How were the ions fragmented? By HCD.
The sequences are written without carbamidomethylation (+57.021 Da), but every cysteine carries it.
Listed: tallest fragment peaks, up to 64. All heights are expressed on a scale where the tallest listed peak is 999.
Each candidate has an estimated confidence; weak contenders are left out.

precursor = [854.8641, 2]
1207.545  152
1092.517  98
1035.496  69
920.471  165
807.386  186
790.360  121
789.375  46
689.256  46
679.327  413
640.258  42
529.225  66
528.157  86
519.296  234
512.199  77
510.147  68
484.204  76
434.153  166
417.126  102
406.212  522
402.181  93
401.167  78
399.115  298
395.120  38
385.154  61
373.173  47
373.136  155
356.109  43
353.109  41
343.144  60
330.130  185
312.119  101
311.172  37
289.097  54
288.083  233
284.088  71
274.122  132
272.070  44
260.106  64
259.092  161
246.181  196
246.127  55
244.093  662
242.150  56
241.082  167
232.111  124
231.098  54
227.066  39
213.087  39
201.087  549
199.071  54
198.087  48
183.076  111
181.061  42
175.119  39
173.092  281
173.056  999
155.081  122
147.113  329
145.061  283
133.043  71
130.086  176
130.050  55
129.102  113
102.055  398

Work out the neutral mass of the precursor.
The neutral mass is 1707.714 Da, from (m/z − 1.00728) × 2.

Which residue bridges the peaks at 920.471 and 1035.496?
Spacing 115.025 -> aspartate (D), residue mass 115.027.

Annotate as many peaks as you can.
102.055 [imm(E)], 129.102 [y1-H2O], 130.086 [y1-NH3], 133.043 [imm(C(cam))], 145.061 [a1], 147.113 [y1], 173.056 [b1], 173.092 [int AE-CO], 183.076 [int AE-H2O], 201.087 [int AE], 231.098 [int EE-CO], 232.111 [int CV-CO], 241.082 [int EE-H2O], 242.150 [int LQ], 244.093 [b2], 246.127 [int CL-CO], 246.181 [y2], 259.092 [int EE], 260.106 [int CV], 274.122 [int CL], 288.083 [int DGD], 289.097 [int QC], 312.119 [int AEE-H2O], 330.130 [int AEE], 373.136 [b3], 401.167 [int DGDL], 402.181 [int LQC], 406.212 [y3], 417.126 [int EDGD], 434.153 [int CLC], 519.296 [y4], 679.327 [y5], 790.360 [y6-NH3], 807.386 [y6], 920.471 [y7], 1035.496 [y8], 1092.517 [y9], 1207.545 [y10]

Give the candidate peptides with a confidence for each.
[Carbamyl]-EAEEDGDLQCLCVK
Conf.: almost certain, 99%

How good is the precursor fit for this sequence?
The deviation from the calculated m/z of 854.8613 is +3.3 ppm.

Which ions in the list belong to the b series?
b1, b2 and b3.

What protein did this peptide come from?
Platelet factor 4 variant (PF4V1, P10720), residues 35 to 48 (shared; other genes: 1).

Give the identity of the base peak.
m/z 173.056 is identified as b1, representing the first residue (E), charge 1+.